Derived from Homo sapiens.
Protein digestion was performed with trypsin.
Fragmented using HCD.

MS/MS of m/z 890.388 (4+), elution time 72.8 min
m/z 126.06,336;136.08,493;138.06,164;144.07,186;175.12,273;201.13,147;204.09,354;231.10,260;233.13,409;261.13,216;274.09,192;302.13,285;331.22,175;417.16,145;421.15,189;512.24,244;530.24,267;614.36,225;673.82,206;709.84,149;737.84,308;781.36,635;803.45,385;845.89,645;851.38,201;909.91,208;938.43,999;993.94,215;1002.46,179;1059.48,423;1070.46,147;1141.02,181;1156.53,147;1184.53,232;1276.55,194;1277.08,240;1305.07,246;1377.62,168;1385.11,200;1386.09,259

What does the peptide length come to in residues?
Its length is 33 residues.

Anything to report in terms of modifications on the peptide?
Yes. Reportable: carbamidomethylation on C8 and carbamidomethylation on C23.

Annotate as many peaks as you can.
136.08 imm(Y) | 175.12 y1 | 201.13 a2 | 231.10 TE internal | 233.13 PY-CO internal | 261.13 PY internal | 302.13 TEA internal | 331.22 y2 | 417.16 DTEA internal | 421.15 PYC(+57.02) internal | 512.24 b5-H2O | 530.24 b5 | 673.82 y12++ | 737.84 y14++ | 781.36 y15++ | 803.45 y6 | 845.89 y16++ | 851.38 y24+++ | 909.91 y17++ | 938.43 y18++ | 993.94 y19-NH3++ | 1002.46 y19++ | 1059.48 y20++ | 1141.02 y21++ | 1184.53 y22++ | 1276.55 y24++ | 1305.07 y25++ | 1385.11 y26++

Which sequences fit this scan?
{"LDTEAPYC(+57.02)GPSSYNQGQESGAGC(+57.02)GPGDVFPERR": 0.99}

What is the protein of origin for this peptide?
Keratinocyte proline-rich protein (KPRP, Q5T749), residues 523 to 555.

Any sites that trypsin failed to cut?
Yes: after R32 (1 in all).

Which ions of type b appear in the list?
b5.